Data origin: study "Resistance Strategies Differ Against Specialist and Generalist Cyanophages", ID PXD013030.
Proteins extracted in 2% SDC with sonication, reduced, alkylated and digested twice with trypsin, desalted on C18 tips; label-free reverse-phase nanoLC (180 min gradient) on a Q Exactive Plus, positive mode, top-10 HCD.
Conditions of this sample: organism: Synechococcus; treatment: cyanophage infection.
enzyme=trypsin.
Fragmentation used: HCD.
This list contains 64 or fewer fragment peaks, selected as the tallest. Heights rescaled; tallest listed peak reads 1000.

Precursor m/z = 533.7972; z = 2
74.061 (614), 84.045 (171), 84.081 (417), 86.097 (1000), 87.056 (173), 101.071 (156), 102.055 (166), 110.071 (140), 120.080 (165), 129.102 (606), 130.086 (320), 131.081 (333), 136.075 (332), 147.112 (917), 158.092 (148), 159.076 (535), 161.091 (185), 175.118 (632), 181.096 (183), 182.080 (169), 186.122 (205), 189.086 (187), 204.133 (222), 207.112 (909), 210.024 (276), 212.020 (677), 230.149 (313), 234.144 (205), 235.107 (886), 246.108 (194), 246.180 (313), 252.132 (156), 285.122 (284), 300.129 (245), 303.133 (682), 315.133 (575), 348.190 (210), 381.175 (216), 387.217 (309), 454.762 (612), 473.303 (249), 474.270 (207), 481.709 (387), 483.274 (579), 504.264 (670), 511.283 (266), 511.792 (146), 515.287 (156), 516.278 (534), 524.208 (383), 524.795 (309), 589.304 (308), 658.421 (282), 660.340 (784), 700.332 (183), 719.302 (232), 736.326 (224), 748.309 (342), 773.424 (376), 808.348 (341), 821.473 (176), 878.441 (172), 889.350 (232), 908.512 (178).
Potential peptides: {"TGSYK(cam)VQVK": "90%"}
Formula: C47H79N13O15
Mass error: -1.9 ppm
Backbone bonds with an ion: 7 of 8
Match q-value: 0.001
Order not fixed by the main ion series: V6-Q7
Peak labels: 74.061 (a1); 84.045 (Q-NH3 immonium); 84.081 (K-NH3 immonium); 101.071 (Q immonium); 129.102 (y1-H2O); 130.086 (y1-NH3); 131.081 (a2); 136.075 (Y immonium); 147.112 (y1); 159.076 (b2); 246.108 (b3); 246.180 (y2); 454.762 (y7(2+)); 473.303 (y4); 474.270 (y8-H2O(2+)); 483.274 (y8(2+)); 524.795 (prec-H2O(2+)); 658.421 (y5); 821.473 (y6); 908.512 (y7)